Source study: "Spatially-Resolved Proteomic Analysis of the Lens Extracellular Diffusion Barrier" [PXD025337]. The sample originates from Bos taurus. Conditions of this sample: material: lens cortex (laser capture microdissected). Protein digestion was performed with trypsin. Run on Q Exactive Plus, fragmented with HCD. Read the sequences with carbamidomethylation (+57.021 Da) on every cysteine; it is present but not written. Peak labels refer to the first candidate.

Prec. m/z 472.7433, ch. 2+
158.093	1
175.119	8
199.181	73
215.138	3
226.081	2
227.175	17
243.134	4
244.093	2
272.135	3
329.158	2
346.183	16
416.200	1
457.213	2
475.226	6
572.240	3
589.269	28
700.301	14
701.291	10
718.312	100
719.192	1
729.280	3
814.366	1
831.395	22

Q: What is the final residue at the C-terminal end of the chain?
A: Arginine, written R.

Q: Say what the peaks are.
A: 175.119 is y1; 346.183 is y3; 475.226 is y4; 589.269 is y5; 718.312 is y6; 831.395 is y7; 416.200 is y7++; 227.175 is b2; 158.093 is y1-NH3; 272.135 is y2-NH3; 329.158 is y3-NH3; 457.213 is y4-H2O; 572.240 is y5-NH3; 700.301 is y6-H2O; 701.291 is y6-NH3; 814.366 is y7-NH3; 199.181 is a2; 215.138 is internal IE-CO; 226.081 is internal EN-H2O; 243.134 is internal IE; 244.093 is internal EN

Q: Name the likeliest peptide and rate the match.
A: IIENEGNR
P(correct): 99%

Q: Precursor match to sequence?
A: Error in ppm: -0.3 (calculated m/z 472.7434).

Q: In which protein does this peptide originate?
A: Filensin (BFSP1, Q06002), residues 311 to 318.